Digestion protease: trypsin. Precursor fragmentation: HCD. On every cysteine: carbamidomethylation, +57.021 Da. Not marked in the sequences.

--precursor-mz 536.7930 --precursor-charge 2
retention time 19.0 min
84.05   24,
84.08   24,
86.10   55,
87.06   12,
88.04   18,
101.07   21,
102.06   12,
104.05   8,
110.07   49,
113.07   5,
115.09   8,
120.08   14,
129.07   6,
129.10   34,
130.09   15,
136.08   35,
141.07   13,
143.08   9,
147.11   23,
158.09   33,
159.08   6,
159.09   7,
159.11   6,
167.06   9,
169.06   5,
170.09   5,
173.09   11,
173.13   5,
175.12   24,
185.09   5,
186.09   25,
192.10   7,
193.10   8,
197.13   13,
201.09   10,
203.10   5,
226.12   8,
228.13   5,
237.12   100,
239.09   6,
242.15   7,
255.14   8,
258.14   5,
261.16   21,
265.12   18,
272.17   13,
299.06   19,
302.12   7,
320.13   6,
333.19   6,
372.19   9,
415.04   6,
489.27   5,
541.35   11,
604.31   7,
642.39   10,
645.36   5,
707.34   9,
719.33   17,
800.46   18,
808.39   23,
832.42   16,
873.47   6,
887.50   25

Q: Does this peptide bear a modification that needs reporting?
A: No.

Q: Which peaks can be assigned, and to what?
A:
  175.12 y1+ +R
  272.17 y2+ +P
  541.35 y5+ +GLV
  642.39 y6+ +T
  800.46 y8+ +GT
  887.50 y9+ +S
  186.09 b2+ +NA
  255.14 y2-NH3+
  169.06 b2-NH3+
  87.06 a1+
  158.09 a2+
  86.10 imm(L/I)

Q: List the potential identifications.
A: {"NASGTTGLVPR": "99%"}

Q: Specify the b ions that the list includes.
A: b2.